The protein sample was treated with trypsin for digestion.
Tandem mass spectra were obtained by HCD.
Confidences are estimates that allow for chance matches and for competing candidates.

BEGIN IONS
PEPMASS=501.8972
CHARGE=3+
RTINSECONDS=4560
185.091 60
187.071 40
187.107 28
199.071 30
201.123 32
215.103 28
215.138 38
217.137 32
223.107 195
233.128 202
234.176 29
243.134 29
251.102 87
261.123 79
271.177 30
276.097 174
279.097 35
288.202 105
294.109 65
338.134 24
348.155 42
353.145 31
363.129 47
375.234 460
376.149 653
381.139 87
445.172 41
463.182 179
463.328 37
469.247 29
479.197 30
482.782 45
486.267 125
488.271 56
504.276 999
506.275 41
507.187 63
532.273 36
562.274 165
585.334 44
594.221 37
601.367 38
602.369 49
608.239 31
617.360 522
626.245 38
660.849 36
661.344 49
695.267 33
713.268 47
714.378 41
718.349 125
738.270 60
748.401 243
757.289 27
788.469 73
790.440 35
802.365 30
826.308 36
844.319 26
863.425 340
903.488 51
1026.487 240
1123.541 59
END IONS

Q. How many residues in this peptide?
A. 12 residues long.

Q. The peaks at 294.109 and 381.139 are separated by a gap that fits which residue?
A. A residue mass of 87.032, that of serine (S), matches the observed gap of 87.030.

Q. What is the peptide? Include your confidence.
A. [Carbamyl]-SYSPYDMLESIR
ID confidence: 99%
Next best: none in contention

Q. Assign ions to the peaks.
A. 504.276 y4, 376.149 internal PYD, 617.360 y5, 375.234 y3, 863.425 y7, 748.401 y6, 1026.487 y8, 233.128 internal PY-CO, 223.107 internal YS-CO, 463.182 internal SPYD, 276.097 b2-H2O, 562.274 y9^2+, 486.267 y4-H2O, 288.202 y2, 251.102 internal YS, 381.139 b3, 261.123 internal PY, 294.109 b2, 507.187 internal PYDM, 738.270 b6-H2O, 185.091 internal SP, 1123.541 y9, 363.129 b3-H2O, 348.155 internal YSP, 215.138 internal LE-CO, 279.097 internal YD, 201.123 internal SI, 353.145 a3, 271.177 y2-NH3, 243.134 internal LE

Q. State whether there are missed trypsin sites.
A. Zero.

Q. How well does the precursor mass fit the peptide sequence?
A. Compared with the calculated m/z (501.8977), the error amounts to -0.9 ppm.

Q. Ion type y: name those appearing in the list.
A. y2, y3, y4, y5, y6, y7, y8 and y9.

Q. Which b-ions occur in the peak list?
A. b2 and b3.